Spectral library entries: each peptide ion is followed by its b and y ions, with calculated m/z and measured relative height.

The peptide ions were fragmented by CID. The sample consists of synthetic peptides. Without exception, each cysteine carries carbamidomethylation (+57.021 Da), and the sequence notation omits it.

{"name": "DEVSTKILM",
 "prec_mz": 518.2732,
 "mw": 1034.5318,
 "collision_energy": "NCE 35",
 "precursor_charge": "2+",
 "mass": [150.06,245.08,263.14,344.15,376.23,387.21,396.24,431.18,443.75,504.32,532.22,605.37,660.32,692.40,773.40,791.47,886.49],
 "rel": [12,69,27,35,4,4,6,10,28,12,2,16,7,100,51,58,87],
 "assignment": ["y1+","b2+","y2+","b3+","y3+","b7++","y7++","b4+","b8++","y4+","b5+","y5+","b6+","y6+","b7+","y7+","b8+"]}

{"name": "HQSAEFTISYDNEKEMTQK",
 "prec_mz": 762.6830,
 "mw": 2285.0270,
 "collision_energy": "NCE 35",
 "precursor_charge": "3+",
 "mass": [266.12,275.17,353.16,376.22,382.70,401.18,424.19,447.22,457.72,501.24,504.24,507.26,553.24,561.76,636.30,643.29,686.81,697.30,700.30,743.35,793.87,801.35,867.41,890.39,893.44,914.44,931.93,955.91,967.45,1001.47,1006.44,1007.48,1010.96,1070.47,1074.99,1122.51,1164.53,1279.56,1285.57,1372.60,1485.69,1522.64],
 "rel": [7,2,1,4,2,3,2,2,1,5,12,7,7,3,11,7,17,3,9,9,3,7,15,9,7,13,4,7,17,11,3,8,100,7,39,9,3,4,7,9,1,3],
 "assignment": ["b2+","y2+","b3+","y3+","y6++","b7++","b4+","y7++","b8++","b9++","y8++","y4+","b5+","y9++","y5+","y10++","y11++","b12++","b6+","y12++","y13++","b7+","y14++","b15++","y7+","b8+","y15++","b16++","y16++","b9+","b17++","y8+","y17++","b18++","y18++","y9+","b10+","b11+","y10+","y11+","y12+","b13+"]}

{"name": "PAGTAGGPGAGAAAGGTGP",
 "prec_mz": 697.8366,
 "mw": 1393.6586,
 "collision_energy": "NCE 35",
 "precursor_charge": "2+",
 "mass": [226.12,274.14,327.17,331.16,388.18,398.20,455.22,459.22,512.25,530.26,601.29,609.30,658.32,666.32,729.35,737.36,786.37,794.38,865.42,883.43,936.45,940.45,997.47,1007.49,1064.51,1068.51,1121.53,1222.58,1279.60],
 "rel": [3,15,12,3,44,26,12,59,18,41,18,12,74,79,12,71,3,9,41,32,76,32,47,91,26,26,18,100,50],
 "assignment": ["b3+","y3+","b4+","y4+","y5+","b5+","b6+","y6+","b7+","y7+","y8+","b8+","y9+","b9+","y10+","b10+","y11+","b11+","b12+","y12+","b13+","y13+","y14+","b14+","b15+","y15+","b16+","b17+","b18+"]}

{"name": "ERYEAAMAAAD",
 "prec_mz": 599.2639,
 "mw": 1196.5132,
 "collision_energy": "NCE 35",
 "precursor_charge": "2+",
 "mass": [205.08,276.12,286.15,347.16,461.71,478.20,497.23,532.75,534.74,549.23,578.26,649.29,720.33,851.37,922.41,993.45],
 "rel": [6,3,3,4,6,5,57,100,2,6,3,2,6,11,12,19],
 "assignment": ["y2+","y3+","b2+","y4+","b8++","y5+","b9++","b10++","y10++","y6+","b4+","b5+","b6+","b7+","b8+","b9+"]}

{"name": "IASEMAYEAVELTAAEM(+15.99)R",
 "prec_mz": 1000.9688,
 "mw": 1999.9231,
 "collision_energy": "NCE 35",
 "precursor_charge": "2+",
 "mass": [322.15,401.20,451.20,522.23,532.24,593.27,603.28,694.32,699.83,766.34,800.87,807.40,895.39,908.91,936.45,966.42,1035.51,1065.49,1106.55,1194.53,1235.59,1307.62,1398.66,1408.67,1469.69,1479.70,1550.74,1600.73,1679.78,1826.82],
 "rel": [6,2,22,39,3,54,5,80,3,7,3,47,14,4,100,31,49,33,40,44,35,45,28,30,15,9,28,6,7,4],
 "assignment": ["y2+","b4+","y3+","y4+","b5+","y5+","b6+","y6+","y12++","b7+","y14++","y7+","b8+","y16++","y8+","b9+","y9+","b10+","y10+","b11+","y11+","b12+","y12+","b13+","y13+","b14+","b15+","y14+","b16+","b17+"]}

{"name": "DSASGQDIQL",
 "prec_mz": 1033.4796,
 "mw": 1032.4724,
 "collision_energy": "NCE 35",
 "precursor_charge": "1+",
 "mass": [361.14,546.22,616.33,661.24,673.35,760.38,774.33,831.42,902.39,918.45],
 "rel": [3,13,8,25,10,13,100,10,72,4],
 "assignment": ["b4+","b6+","y5+","b7+","y6+","y7+","b8+","y8+","b9+","y9+"]}

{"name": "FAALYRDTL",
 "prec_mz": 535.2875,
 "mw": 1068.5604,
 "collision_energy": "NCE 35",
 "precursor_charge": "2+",
 "mass": [219.11,233.15,290.15,348.18,390.72,403.23,419.22,426.23,461.75,469.74,504.28,566.30,667.34,722.40,780.43,837.43,851.46,922.50,938.47],
 "rel": [37,3,42,2,1,22,3,9,7,39,29,8,100,8,45,9,94,6,11],
 "assignment": ["b2+","y2+","b3+","y3+","y6++","b4+","b7++","y7++","y8++","b8++","y4+","b5+","y5+","b6+","y6+","b7+","y7+","y8+","b8+"]}